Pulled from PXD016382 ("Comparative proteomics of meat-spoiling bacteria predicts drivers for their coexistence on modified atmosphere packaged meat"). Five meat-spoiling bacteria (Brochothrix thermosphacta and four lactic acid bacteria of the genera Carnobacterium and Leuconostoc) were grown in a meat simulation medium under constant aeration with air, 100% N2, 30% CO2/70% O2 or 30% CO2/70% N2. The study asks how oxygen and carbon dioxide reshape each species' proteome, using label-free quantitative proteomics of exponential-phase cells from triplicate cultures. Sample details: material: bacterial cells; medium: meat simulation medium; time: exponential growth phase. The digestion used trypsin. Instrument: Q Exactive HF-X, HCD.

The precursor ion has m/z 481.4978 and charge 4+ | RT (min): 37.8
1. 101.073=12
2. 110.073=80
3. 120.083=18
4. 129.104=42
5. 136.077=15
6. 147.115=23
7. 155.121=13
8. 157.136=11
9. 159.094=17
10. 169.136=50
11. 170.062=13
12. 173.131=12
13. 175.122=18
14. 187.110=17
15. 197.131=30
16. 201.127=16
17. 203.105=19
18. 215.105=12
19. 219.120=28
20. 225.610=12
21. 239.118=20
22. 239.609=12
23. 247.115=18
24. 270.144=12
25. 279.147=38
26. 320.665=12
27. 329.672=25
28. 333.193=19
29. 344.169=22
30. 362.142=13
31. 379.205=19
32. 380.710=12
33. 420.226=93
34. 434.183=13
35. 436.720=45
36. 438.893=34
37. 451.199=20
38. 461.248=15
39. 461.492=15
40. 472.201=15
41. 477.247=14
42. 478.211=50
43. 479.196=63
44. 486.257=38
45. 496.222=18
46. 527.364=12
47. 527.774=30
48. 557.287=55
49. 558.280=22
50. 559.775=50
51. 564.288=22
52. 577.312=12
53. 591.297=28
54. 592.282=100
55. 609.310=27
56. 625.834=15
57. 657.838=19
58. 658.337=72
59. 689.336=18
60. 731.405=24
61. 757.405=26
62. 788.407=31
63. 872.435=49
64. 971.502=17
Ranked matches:
1. QETHLPVM[+15.9949]VDVTHSTGR (confidence 99%)
Molecular formula: C80H131N25O28S
Mass error: +15.8 ppm
Backbone bonds with an ion: 11 of 16
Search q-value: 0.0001
Taxon: Brochothrix thermosphacta
Observed mass: 1921.962 Da
Ion assignments:
- a1, 101.073
- Imm-H, 110.073
- int PV-CO, 169.136
- int VT-CO, 173.131
- y1, 175.122
- int VD-CO, 187.110
- int PV, 197.131
- int VT, 201.127
- int VD, 215.105
- int VM[+15.9949]-CO, 219.120
- int TH, 239.118
- b4-H2O++, 239.609
- int VM[+15.9949], 247.115
- y5-H2O++, 270.144
- y5++, 279.147
- y6-H2O++, 320.665
- y6++, 329.672
- y3, 333.193
- int PVM[+15.9949], 344.169
- int M[+15.9949]VD, 362.142
- y7++, 379.205
- y4, 420.226
- y8++, 436.720
- y12+++, 438.893
- y9-H2O++, 477.247
- b4-H2O, 478.211
- b4-NH3, 479.196
- y9++, 486.257
- b4, 496.222
- y10-CH4SO++, 527.774
- y5, 557.287
- y10++, 559.775
- b5-H2O, 591.297
- b5-NH3, 592.282
- b5, 609.310
- y12-CH4SO++, 625.834
- y12++, 657.838
- y6, 658.337
- b6-NH3, 689.336
- y7, 757.405
- b7-NH3, 788.407
- y8, 872.435
- y9, 971.502